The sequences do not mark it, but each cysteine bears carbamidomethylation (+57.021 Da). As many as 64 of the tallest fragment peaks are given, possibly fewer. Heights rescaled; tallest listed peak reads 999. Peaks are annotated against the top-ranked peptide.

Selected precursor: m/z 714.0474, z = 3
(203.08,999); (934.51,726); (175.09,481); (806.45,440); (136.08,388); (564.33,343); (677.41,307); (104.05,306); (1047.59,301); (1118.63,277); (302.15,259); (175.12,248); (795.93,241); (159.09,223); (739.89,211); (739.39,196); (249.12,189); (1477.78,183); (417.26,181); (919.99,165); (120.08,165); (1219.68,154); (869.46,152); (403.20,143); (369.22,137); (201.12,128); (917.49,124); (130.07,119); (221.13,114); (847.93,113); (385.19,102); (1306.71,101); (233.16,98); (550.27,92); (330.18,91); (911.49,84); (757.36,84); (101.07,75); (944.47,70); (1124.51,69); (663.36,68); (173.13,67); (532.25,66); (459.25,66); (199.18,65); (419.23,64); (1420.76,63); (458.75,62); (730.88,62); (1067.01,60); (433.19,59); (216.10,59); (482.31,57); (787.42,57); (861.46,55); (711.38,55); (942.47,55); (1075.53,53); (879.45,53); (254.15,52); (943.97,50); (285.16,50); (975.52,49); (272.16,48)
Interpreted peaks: [(934.51, "y7"), (1047.59, "y8 +I"), (1118.63, "y9 +A"), (1219.68, "y10 +T"), (1306.71, "y11 +S"), (1420.76, "y12 +N"), (1477.78, "y13 +G"), (739.39, "y13^2"), (795.93, "y14^2 +I"), (869.46, "y15^2 +F"), (919.99, "y16^2 +T"), (203.08, "b2 +MA"), (302.15, "b3 +V"), (403.20, "b4 +T"), (550.27, "b5 +F"), (663.36, "b6 +I"), (917.49, "y7-17"), (458.75, "y7-18^2"), (459.25, "y7-17^2"), (730.88, "y13-17^2"), (787.42, "y14-17^2"), (911.49, "y16-17^2"), (385.19, "b4-18"), (532.25, "b5-18"), (1075.53, "b11-18"), (175.09, "a2"), (104.05, "Imm-M"), (120.08, "Imm-F"), (739.89, "y13^2 M+1")]
Candidate sequences:
1. MAVTFIGNSTAIQ[Deamidated]ELFKRI 90%
PTMs: deamidation on Q13
Calculated mass: 2139.1398 Da
Precursor mass error: -9.1 ppm
Share of listed intensity explained: 58%
Bonds covered: 11 of 18
From protein: Tubulin beta chain (TUBB, P07437)
Residues: 363-381
Organism: Homo sapiens
Measured neutral mass: 2139.120 Da
Residues the ladder does not order: M1-A2, Q13-I19

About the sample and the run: The origin of the sample is Homo sapiens. Peptide fragmentation: HCD.